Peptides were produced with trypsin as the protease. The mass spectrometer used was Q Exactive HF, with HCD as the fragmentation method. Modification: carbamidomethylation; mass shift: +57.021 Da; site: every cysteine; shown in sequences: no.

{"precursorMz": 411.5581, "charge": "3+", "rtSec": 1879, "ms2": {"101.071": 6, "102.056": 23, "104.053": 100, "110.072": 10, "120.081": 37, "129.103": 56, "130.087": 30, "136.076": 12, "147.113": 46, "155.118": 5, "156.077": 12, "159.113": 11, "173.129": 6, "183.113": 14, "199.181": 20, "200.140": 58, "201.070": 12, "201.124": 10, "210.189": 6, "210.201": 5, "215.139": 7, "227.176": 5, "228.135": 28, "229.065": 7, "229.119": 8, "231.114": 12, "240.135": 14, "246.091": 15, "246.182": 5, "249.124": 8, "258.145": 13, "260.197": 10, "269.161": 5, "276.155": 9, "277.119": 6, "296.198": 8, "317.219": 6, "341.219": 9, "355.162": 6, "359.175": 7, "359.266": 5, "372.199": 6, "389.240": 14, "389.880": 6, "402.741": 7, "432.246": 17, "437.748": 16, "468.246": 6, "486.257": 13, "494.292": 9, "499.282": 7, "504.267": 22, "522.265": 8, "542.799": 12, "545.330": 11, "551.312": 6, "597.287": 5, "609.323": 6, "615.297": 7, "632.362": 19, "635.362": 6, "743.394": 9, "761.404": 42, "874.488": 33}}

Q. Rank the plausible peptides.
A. MNLIEKDLEK
Confidence in the match: 0.99

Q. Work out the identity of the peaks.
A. 102.056 [E immonium], 104.053 [M immonium], 129.103 [y1-H2O], 130.087 [y1-NH3], 147.113 [y1], 199.181 [int LI-CO], 200.140 [int NL-CO], 201.124 [int DL-CO], 227.176 [int LI], 228.135 [int NL], 229.065 [b2-NH3], 229.119 [int DL], 246.091 [b2], 258.145 [y2-H2O], 276.155 [y2], 341.219 [int NLI], 359.175 [b3], 372.199 [y6-H2O^2], 389.240 [y3], 437.748 [y7^2], 486.257 [y4-H2O], 494.292 [y8^2], 504.267 [y4], 542.799 [y9-NH3^2], 551.312 [y9^2], 632.362 [y5], 743.394 [y6-H2O], 761.404 [y6], 874.488 [y7]

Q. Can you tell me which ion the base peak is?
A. m/z 104.053 is due to M immonium, that is, the immonium ion of methionine.

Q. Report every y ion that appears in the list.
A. y1, y2, y3, y4, y5, y6, y7, y8 and y9.

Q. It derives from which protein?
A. Tropomyosin-2-like (LOC116295717, A0A6P8I3W1, Actinia tenebrosa), residues 58 to 67.

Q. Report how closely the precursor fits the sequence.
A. Error +3.4 ppm vs. calculated m/z 411.5567.